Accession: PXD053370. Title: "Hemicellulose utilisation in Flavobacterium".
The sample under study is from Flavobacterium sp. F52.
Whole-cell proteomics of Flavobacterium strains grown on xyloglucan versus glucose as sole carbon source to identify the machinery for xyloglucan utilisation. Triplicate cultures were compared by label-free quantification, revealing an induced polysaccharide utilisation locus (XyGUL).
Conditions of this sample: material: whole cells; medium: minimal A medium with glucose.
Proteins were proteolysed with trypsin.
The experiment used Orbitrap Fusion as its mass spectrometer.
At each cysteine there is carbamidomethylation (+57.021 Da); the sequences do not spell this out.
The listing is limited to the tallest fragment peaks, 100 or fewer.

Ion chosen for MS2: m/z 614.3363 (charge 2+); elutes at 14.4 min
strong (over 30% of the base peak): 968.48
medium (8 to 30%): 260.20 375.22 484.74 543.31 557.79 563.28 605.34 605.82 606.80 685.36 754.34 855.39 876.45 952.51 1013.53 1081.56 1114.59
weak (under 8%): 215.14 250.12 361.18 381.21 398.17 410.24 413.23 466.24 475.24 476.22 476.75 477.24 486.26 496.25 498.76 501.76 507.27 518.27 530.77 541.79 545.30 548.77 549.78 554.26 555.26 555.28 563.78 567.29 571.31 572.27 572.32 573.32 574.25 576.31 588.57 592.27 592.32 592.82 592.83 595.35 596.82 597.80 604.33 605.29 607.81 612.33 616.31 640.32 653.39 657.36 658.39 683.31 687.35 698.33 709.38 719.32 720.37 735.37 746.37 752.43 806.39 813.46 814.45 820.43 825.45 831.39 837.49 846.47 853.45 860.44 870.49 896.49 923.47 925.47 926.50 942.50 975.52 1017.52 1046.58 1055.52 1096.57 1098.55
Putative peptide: ITAERNPADLK
Probability correct: 99%
Mods: none
Error: -3.1 ppm
Cleavages seen: 9 of 10
Neutral mass: 1226.658 Da
Peak identities: 215.14 -> b2, 260.20 -> y2, 375.22 -> y3, 476.22 -> b9-NH3++, 484.74 -> b9++, 498.76 -> y9-NH3++, 507.27 -> y9++, 543.31 -> y5, 557.79 -> y10++, 571.31 -> b5, 605.34 -> p-H2O++, 605.82 -> p-NH3++, 640.32 -> y6-NH3, 657.36 -> y6, 685.36 -> b6, 813.46 -> y7, 825.45 -> a8, 853.45 -> b8, 925.47 -> y8-NH3, 942.50 -> y8, 968.48 -> b9, 1013.53 -> y9, 1081.56 -> b10, 1096.57 -> y10-H2O, 1114.59 -> y10